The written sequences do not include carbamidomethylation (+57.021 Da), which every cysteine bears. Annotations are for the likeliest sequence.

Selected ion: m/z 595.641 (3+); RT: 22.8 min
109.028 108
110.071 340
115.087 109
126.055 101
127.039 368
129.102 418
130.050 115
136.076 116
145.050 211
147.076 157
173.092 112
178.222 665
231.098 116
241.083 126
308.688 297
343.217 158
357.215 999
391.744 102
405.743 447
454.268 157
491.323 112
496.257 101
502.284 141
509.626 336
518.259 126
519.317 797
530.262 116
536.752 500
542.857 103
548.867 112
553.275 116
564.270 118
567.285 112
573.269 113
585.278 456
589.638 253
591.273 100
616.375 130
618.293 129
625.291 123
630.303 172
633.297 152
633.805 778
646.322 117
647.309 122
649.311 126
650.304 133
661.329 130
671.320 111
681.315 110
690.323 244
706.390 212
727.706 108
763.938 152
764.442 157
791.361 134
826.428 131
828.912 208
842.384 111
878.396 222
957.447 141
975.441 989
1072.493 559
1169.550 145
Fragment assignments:
110.071,imm. H
308.688,b5(2+)
357.215,b6(2+)
405.743,b7(2+)
454.268,b8(2+)
491.323,a4
518.259,y4
519.317,b4
536.752,y10(2+)
585.278,y11(2+)
589.638,p-H2O(3+)
616.375,b5
625.291,y12-NH3(2+)
633.805,y12(2+)
791.361,y7
828.912,y15(2+)
878.396,y8
975.441,y9
1072.493,y10
1169.550,y11
Candidate peptides:
1) KPRHPPPPSTGDRDLD [99%]
PTMs: none; Monoisotopic mass: 1783.8965 Da; Matched intensity: 53%; Bonds covered: 8 of 15; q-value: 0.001

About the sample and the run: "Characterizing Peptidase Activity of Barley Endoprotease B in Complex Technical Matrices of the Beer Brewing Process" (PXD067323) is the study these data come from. Species listed for the study: Hordeum vulgare subsp. vulgare and Komagataella phaffii. Protease: none. MS instrument: Orbitrap Fusion Lumos | fragmentation: HCD.